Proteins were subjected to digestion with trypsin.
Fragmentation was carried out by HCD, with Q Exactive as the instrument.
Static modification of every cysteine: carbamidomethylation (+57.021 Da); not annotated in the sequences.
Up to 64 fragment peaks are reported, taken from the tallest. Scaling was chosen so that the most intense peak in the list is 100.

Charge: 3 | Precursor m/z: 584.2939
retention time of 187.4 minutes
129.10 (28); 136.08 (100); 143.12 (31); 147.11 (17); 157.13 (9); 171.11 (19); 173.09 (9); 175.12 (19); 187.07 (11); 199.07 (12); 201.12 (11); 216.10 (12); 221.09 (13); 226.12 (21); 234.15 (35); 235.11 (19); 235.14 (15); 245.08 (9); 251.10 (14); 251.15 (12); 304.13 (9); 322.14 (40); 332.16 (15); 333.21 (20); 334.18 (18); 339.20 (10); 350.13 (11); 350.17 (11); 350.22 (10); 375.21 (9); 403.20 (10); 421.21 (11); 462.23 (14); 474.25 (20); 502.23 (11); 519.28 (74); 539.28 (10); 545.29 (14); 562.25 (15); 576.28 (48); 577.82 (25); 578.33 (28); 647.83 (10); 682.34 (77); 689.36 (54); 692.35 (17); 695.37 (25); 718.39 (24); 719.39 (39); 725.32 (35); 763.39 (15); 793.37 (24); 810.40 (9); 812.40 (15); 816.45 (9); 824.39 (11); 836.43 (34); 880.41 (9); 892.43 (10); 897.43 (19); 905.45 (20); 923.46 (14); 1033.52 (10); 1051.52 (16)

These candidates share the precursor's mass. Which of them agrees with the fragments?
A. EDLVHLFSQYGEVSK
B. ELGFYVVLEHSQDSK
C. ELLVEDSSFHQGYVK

Answer: A
Match counts for b and y ions: 9 for A, 2 for B and 1 for C.

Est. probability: 99%
Ions assigned: 136.08 is immonium Y | 682.34 is y(6) | 519.28 is y(5) | 689.36 is b(6)-H2O | 576.28 is b(5)-H2O | 234.15 is y(2) | 836.43 is b(7)-H2O | 129.10 is y(1)-H2O | 793.37 is y(7)-NH3 | 333.21 is y(3) | 235.11 is internal FS | 897.43 is y(8) | 147.11 is y(1) | 1051.52 is b(9)-H2O | 462.23 is b(8)-H2O^2 | 923.46 is b(8)-H2O | 221.09 is internal YG | 216.10 is internal SQ | 251.15 is internal HL | 350.13 is internal YGE | 187.07 is internal GE | 350.22 is internal LVH | 647.83 is y(11)^2 | 245.08 is b(2) | 880.41 is y(8)-NH3 | 810.40 is y(7)